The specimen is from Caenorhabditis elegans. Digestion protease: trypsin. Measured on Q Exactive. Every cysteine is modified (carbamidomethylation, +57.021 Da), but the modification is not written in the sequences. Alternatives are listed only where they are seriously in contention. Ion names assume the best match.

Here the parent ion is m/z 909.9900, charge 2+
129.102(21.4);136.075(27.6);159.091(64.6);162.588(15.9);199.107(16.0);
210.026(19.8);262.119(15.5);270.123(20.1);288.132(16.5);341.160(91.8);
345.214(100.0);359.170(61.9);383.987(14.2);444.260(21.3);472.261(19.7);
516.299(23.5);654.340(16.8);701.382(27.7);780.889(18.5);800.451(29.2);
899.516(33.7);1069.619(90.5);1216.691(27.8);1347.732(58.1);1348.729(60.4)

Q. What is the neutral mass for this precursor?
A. 1817.965 Da, where the mass equals 2 times (m/z − 1.00728).

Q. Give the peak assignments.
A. 345.214 is y3+; 701.382 is y6+; 800.451 is y7+; 899.516 is y8+; 1069.619 is y10+; 1216.691 is y11+; 1347.732 is y12+; 288.132 is b2+; 359.170 is b3+; 472.261 is b4+; 129.102 is y1-H2O+; 270.123 is b2-H2O+; 341.160 is b3-H2O+; 444.260 is a4+; 199.107 is internal PT; 159.091 is imm W; 1348.729 is y12+ M+1

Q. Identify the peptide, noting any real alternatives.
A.
1) WTAIMFGLVVDQLPTK [0.99]